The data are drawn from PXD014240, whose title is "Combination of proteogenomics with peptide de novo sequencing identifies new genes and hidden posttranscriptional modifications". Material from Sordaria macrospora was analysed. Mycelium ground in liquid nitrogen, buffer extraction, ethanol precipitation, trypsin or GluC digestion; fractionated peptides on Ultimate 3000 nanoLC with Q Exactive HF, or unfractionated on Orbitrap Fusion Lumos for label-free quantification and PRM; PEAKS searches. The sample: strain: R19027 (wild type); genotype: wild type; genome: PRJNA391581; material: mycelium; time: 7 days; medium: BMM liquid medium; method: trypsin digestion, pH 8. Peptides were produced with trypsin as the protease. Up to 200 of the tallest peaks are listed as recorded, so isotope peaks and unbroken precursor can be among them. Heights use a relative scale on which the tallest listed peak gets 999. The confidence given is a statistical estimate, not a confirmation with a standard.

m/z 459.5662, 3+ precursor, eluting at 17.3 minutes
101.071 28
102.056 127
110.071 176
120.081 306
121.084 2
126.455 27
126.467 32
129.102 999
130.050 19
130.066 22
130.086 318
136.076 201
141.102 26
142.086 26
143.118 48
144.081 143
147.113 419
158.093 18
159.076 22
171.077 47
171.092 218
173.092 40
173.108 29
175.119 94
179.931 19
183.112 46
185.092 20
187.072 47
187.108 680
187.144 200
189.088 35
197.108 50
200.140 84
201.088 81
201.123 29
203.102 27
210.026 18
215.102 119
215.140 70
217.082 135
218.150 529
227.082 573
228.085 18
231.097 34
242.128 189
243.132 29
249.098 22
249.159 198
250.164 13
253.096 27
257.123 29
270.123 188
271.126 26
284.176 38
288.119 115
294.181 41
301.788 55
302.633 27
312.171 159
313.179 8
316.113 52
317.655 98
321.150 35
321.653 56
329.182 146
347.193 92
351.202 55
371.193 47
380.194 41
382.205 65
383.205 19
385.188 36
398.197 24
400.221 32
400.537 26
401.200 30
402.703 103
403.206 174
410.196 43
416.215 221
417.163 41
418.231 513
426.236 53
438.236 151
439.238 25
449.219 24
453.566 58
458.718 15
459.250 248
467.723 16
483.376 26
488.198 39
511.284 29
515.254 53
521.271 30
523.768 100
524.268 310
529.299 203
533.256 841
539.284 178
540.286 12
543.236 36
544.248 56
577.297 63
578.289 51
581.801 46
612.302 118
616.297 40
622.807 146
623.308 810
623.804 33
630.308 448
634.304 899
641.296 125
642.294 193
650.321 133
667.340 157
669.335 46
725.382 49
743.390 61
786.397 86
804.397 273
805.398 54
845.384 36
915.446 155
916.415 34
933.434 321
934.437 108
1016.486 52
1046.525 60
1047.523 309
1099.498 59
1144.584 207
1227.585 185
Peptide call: DVKTEGLTDAEAK [0.90]
Modified residues: none
Elemental formula: C57H97N15O24
Precursor error: -4.6 ppm
Share of listed intensity explained: 49%
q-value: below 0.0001
Observed mass: 1375.677 Da
Stretches of unproven order: D1-V2, K3-G6
Annotated peaks:
m/z 102.06: imm. E
m/z 129.10: y1-H2O
m/z 130.09: y1-NH3
m/z 147.11: y1
m/z 159.08: internal EG-CO
m/z 173.09: internal AE-CO
m/z 187.07: internal EG
m/z 187.11: a2
m/z 187.14: internal LT-CO
m/z 189.09: internal TD-CO
m/z 200.14: y2-H2O
m/z 201.09: internal AE
m/z 201.12: y2-NH3
m/z 203.10: internal TE-CO
m/z 215.10: b2
m/z 215.14: internal LT
m/z 217.08: internal TD
m/z 218.15: y2
m/z 231.10: internal TE
m/z 288.12: internal TEG
m/z 316.11: internal DAE
m/z 317.66: y6^2
m/z 329.18: y3-H2O
m/z 347.19: y3
m/z 400.22: y4-H2O
m/z 401.20: y4-NH3
m/z 416.22: internal KTEG
m/z 417.16: internal TDAE
m/z 418.23: y4
m/z 426.24: b4-H2O
m/z 453.57: prec-H2O^3
m/z 533.26: y5
m/z 581.80: y11^2
m/z 612.30: b6-H2O
m/z 616.30: y6-H2O
m/z 630.31: b6
m/z 634.30: y6
m/z 725.38: b7-H2O
m/z 743.39: b7
m/z 786.40: y8-H2O
m/z 915.45: y9-H2O
m/z 1016.49: y10-H2O
m/z 1144.58: y11-H2O